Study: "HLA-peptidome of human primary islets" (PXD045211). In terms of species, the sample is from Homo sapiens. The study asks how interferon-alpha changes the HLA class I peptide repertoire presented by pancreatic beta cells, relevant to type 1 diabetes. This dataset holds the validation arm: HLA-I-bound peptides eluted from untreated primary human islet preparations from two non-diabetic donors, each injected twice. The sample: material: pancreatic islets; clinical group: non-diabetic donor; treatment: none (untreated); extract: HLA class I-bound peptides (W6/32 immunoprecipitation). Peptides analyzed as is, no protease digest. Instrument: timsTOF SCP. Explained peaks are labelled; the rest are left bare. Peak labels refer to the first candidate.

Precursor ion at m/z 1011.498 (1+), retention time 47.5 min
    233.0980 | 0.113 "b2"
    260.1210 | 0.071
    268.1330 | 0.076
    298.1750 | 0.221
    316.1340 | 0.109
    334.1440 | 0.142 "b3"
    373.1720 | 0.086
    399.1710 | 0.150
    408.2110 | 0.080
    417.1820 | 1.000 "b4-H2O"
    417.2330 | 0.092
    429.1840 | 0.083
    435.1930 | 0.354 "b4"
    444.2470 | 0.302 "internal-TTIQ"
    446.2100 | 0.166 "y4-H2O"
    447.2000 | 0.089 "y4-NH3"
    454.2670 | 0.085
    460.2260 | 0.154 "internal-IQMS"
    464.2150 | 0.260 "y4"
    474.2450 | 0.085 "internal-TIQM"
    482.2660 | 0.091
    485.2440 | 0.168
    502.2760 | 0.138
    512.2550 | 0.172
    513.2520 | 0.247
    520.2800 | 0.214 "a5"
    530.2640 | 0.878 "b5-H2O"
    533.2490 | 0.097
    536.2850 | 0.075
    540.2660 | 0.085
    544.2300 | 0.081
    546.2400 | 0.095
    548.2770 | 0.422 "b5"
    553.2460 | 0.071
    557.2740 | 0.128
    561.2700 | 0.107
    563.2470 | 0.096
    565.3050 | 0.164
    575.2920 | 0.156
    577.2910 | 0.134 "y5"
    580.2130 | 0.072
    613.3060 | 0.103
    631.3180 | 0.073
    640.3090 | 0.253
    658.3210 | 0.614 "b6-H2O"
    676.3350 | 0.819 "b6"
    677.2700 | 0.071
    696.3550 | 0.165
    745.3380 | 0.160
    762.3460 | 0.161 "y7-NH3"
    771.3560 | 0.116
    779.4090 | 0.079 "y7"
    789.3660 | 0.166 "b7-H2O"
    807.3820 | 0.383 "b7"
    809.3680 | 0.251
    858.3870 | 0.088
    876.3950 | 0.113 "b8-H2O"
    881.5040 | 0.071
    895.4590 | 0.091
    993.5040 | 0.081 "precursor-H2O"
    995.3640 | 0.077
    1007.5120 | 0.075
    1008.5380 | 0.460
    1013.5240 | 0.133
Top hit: TMTTIQMSV [0.99]
Calculated mass: 1010.4777 Da
Intensity explained: 56%
Backbone bonds with an ion: 6 of 8
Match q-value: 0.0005
From protein: Eukaryotic translation initiation factor 4 gamma 1 (EIF4G1, Q04637)
Protein positions: 289-297
Precursor neutral mass: 1010.491 Da
Order not shown by the fragments: T1-M2, S8-V9